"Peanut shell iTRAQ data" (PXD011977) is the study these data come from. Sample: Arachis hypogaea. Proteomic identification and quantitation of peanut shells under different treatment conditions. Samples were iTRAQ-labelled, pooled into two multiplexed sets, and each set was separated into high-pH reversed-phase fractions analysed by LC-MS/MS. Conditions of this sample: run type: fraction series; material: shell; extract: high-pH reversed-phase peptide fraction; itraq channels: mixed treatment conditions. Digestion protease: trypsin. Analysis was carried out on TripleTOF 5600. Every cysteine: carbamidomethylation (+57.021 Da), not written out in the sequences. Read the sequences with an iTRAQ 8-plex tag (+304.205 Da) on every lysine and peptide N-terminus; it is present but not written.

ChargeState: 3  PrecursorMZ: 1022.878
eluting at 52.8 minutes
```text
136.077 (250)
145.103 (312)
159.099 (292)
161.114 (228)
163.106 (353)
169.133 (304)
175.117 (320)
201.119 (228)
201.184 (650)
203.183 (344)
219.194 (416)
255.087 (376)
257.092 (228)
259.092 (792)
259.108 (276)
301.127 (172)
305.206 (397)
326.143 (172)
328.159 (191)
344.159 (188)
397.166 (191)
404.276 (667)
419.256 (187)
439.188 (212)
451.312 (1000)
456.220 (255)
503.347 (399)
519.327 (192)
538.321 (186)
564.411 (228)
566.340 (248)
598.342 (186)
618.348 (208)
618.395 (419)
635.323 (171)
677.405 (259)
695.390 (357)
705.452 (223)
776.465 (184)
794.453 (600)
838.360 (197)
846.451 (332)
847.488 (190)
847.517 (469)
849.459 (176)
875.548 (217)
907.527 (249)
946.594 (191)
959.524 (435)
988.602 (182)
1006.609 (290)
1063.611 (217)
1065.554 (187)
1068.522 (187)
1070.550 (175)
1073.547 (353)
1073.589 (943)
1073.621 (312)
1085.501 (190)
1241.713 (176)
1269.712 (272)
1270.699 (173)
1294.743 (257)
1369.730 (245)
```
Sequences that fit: {"VVDNNLNPVWNQTFDVIVEDK": "99%"}
Chemical formula: C124[13C]14H216N34[15N]2O42 | Theoretical neutral mass: 3065.6283 Da | Share of listed intensity explained: 34% | Backbone bonds with an ion: 13 of 20 | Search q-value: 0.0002 | Measured neutral mass: 3065.612 Da | Residues the ladder does not order: D3-N5, P8-V9, W10-Q12, T13-D15
Ion assignments: y1 (451.312), b7 (1073.589), b1 (404.276), y4 (794.453), b6 (959.524), b2 (503.347), y3 (695.390), b5 (846.451), y6 (1006.609), b9 (1269.712), NNLN internal (456.220), y5 (907.527), y2 (566.340), y9 (1369.730), y6-H2O (988.602), a9 (1241.713)